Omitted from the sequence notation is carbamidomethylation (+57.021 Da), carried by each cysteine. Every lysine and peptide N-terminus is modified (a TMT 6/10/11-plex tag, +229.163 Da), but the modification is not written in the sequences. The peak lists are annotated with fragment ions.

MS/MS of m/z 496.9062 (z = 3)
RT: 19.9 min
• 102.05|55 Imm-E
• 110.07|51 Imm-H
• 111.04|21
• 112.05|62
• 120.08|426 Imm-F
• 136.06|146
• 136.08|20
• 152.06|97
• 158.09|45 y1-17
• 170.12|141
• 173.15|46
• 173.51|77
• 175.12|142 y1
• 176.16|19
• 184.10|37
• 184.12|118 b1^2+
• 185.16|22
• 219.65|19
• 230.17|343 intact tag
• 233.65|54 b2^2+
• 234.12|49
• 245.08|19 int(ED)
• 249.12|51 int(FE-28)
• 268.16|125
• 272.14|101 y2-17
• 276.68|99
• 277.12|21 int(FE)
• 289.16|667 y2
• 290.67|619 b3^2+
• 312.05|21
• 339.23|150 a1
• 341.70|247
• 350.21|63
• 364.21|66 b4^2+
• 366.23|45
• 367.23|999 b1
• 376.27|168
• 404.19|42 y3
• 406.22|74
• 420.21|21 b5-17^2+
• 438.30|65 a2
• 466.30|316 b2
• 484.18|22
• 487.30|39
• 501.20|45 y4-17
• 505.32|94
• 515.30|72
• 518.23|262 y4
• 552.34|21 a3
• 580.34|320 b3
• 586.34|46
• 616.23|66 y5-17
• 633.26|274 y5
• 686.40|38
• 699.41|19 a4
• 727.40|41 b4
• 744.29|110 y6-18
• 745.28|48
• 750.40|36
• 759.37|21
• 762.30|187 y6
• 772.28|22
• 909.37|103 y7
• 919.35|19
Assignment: HVNFEDNDNR
Probability correct: 0.99
Also possible: none found
Modified residues: only the fixed ones
Formula: C59[13C]4H94N19[15N]O22
Theoretical neutral mass: 1487.6956 Da
Explained intensity: 74%
Bond coverage: 9 of 9
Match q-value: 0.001
Protein: Carbonic anhydrase 1 (CA1, P00915)
Residues: 68-77
Observed mass: 1487.697 Da
Cleavage: one end was not made by the enzyme

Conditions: The biological source of the sample is Homo sapiens. Phosphoproteomic comparison of non-functioning pituitary neuroendocrine tumours grouped as non-invasive/non-recurrent, invasive and recurrent, aiming to find phosphorylation markers of recurrence after surgery. Tumour lysates were pooled per subgroup, TMT 4-plex labelled, combined, fractionated into 12 fractions and each fraction run in duplicate. Conditions of this sample: material: pituitary tumour tissue; clinical group: non-functioning pituitary tumour; extract: TiO2 phosphopeptide enrichment; tmt channels: non-invasive/non-recurrent (126), invasive (127, 129), recurrent (130); fraction: bRPLC fraction 12. Digestion: trypsin. Fragmentation: HCD; instrument: LTQ Orbitrap.